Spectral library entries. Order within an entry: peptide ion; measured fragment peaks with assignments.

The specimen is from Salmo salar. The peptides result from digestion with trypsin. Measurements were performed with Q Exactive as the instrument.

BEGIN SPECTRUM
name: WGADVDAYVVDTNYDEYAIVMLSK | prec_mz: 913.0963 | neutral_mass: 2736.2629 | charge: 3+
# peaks
159.091 ... 52 immonium W | 184.073 ... 19 | 210.024 ... 11 | 215.102 ... 19 internal-DV | 216.134 ... 23 y2-H2O | 234.144 ... 68 y2 | 245.076 ... 23 internal-DE | 284.197 ... 20 internal-AIV
301.114 ... 57 | 343.159 ... 18 internal-GADV | 347.229 ... 50 y3 | 350.132 ... 31 internal-DAY | 408.140 ... 24 internal-YDE | 413.143 ... 33 | 430.168 ... 46 b4 | 448.182 ... 69
466.239 ... 23 | 478.269 ... 100 y4 | 529.237 ... 35 b5 | 561.265 ... 18 | 577.339 ... 89 y5 | 592.258 ... 19 | 626.256 ... 19 b6-H2O | 644.264 ... 11 b6
690.421 ... 45 y6 | 715.300 ... 39 b7 | 761.458 ... 56 y7 | 878.366 ... 69 b8 | 924.524 ... 48 y8 | 977.435 ... 56 b9 | 1005.468 ... 21 | 1053.553 ... 25 y9
1076.506 ... 20 b10 | 1146.490 ... 28 | 1147.489 ... 58 | 1168.584 ... 55 y10 | 1245.561 ... 24 | 1246.562 ... 43 | 1332.670 ... 21 | 1445.715 ... 10 y12
END SPECTRUM
Est. probability: 99%